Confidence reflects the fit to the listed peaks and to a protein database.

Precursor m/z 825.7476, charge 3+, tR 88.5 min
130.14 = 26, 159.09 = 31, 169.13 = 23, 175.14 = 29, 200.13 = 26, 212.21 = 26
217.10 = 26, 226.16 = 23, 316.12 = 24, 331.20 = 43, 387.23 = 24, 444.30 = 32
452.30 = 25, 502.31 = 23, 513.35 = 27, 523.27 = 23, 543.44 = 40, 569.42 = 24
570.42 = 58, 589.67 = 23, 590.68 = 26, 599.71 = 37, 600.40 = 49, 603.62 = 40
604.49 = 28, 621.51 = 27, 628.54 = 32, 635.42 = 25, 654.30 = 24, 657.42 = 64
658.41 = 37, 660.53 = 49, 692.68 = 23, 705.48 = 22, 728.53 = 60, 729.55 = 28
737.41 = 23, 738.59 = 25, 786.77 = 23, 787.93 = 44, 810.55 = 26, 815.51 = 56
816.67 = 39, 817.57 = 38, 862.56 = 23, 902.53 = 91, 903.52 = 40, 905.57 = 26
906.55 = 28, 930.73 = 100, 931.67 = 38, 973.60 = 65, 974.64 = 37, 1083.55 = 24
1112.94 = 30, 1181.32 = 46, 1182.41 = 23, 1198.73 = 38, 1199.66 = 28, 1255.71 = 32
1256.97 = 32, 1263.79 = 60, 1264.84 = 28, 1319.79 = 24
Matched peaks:
| m/z | ion |
|---|---|
| 159.09 | immonium W |
| 175.14 | y1 |
| 217.10 | b2 |
| 513.35 | y5 |
| 570.42 | y6 |
| 599.71 | y14^2 |
| 628.54 | y15^2 |
| 657.42 | y7 |
| 728.53 | y8 |
| 729.55 | y8+i |
| 815.51 | y9 |
| 902.53 | y10 |
| 903.52 | y10+i |
| 930.73 | y20^2 |
| 973.60 | y11 |
| 974.64 | y11+i |
| 1198.73 | y14 |
| 1199.66 | y14+i |
| 1255.71 | y15 |
Ranking:
* ESASLAGASFLWGPGAASSASGGPLAR, probability 0.99
Modifications: none; Formula: C108H167N31O36; Precursor mass error: +0.8 ppm; Bonds covered: 12 of 26; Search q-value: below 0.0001; From protein: Uncharacterized protein (TGME49_304640, A0A125YTH9); Organism: Toxoplasma gondii; Order not shown by the fragments: E1-S2, A3-G7, A8-W12, P14-A16, G23-A26

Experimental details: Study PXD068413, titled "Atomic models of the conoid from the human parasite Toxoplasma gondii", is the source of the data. The analysed material came from Toxoplasma gondii. Protease for the digest: trypsin. Acquired on Orbitrap Eclipse. Fragment tolerance: 0.5 m/z.